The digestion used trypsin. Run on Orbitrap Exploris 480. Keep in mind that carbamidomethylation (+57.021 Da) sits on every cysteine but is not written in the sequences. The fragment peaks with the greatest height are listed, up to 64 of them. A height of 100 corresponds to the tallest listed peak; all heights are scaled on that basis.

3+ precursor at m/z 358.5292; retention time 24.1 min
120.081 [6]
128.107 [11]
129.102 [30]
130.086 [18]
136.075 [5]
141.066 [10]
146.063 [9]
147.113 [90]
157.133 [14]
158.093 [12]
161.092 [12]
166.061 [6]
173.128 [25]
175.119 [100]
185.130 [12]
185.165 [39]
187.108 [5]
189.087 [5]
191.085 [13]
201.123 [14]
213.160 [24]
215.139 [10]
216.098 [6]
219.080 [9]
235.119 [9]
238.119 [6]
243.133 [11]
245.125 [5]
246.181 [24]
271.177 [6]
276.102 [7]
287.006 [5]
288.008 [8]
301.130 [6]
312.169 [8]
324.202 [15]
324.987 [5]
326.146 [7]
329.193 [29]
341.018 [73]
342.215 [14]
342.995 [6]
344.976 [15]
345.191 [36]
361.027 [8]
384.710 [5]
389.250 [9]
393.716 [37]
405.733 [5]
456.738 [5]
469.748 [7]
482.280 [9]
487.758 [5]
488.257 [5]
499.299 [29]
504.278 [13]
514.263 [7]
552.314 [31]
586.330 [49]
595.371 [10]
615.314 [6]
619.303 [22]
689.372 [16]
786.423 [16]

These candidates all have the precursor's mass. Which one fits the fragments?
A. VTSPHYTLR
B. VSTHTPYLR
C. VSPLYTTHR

A

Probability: 99%
Matched peaks: 175.119: y1 | 393.716: y6^2+ | 345.191: y5^2+ | 552.314: y4 | 173.128: a2 | 689.372: y5 | 786.423: y6 | 201.123: b2 | 158.093: y1-17 | 389.250: y3 | 271.177: y2-17 | 136.075: imm(Y) | 488.257: y8^2+ iso1 | 487.758: y8^2+ | 384.710: y6-18^2+